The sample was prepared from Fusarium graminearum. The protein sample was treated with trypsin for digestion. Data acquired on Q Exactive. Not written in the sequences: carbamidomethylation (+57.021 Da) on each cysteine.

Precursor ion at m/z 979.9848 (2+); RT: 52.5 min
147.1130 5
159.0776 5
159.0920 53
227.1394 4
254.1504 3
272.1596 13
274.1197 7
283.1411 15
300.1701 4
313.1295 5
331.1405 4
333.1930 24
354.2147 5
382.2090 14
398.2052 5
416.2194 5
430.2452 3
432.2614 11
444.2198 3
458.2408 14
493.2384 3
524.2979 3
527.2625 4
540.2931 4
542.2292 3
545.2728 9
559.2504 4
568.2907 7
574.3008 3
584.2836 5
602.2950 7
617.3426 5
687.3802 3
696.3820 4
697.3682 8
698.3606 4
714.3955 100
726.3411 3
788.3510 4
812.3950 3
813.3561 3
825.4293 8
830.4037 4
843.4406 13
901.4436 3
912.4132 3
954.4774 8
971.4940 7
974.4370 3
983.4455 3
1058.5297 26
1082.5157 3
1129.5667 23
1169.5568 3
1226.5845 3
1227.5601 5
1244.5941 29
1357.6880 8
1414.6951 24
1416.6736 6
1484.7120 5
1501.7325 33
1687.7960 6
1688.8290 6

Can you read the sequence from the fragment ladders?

At charge 2+, a precursor m/z of 979.9848 gives a neutral mass of 1957.955 Da.

y fragments, read from the C-terminus, starting with one water and one proton (19.018):
y1 147.1130: +128.0952 = K
y2 333.1930: +186.0800 = W
y3 432.2614: +99.0684 = V
y5 617.3426: +185.0812 = a gap (could be A + N, or G + Q, in either order)
y6 714.3955: +97.0529 = P
y7 843.4406: +129.0451 = E
y8 971.4940: +128.0534 = Q
y9 1058.5297: +87.0357 = S
y10 1129.5667: +71.0370 = A
y11 1244.5941: +115.0274 = D
y12 1357.6880: +113.0939 = L/I
y13 1414.6951: +57.0071 = G
y14 1501.7325: +87.0374 = S
Difference between MH+ and the last y ion: 457.23 = a gap, not read here

b series, read from the N-terminus, beginning at a proton (1.007):
b2 159.0776: +158.0703 = a gap (could be A + S, or G + T, in either order)
b3 272.1596: +113.0820 = L/I
b4 458.2408: +186.0812 = W
b5 545.2728: +87.0320 = S
b6 602.2950: +57.0222 = G
b8 830.4037: +228.1087 = a gap (could be D + L/I, or E + V, or M + P, in either order)
b9 901.4436: +71.0399 = A

Together the steps give {158.0703}LWSGLDASQEP{185.0812}VWK, with each open stretch written as its mass. Leu and Ile weigh the same, so both are written L.

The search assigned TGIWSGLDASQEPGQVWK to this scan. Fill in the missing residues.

TG weighs 158.069, for the gap of 158.0703.
GQ weighs 185.080, for the gap of 185.0812.
Peptide mass: 1957.953 Da (calculated).

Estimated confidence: confident
Interpreted peaks: y1 = 147.11, b2 = 159.08, immonium W = 159.09, b3-H2O = 254.15, b3 = 272.16, int(WS) = 274.12, int(PGQ) = 283.14, int(IW) = 300.17, int(WSG-H2O) = 313.13, int(WSG) = 331.14, y2 = 333.19, int(PGQV) = 382.21, a4 = 430.25, y3 = 432.26, b4 = 458.24, b5-H2O = 527.26, b5 = 545.27, int(PGQVW) = 568.29, a6 = 574.30, b6-H2O = 584.28, b6 = 602.30, y5 = 617.34, b7-H2O = 697.37, y6 = 714.40, b8-H2O = 812.40, y7-H2O = 825.43, b8 = 830.40, y7 = 843.44, b9 = 901.44, y8-NH3 = 954.48, y8 = 971.49, y9 = 1058.53, y10 = 1129.57, y11-H2O = 1226.58, b12-H2O = 1227.56, y11 = 1244.59, y12 = 1357.69, y13 = 1414.70, y14-NH3 = 1484.71, y14 = 1501.73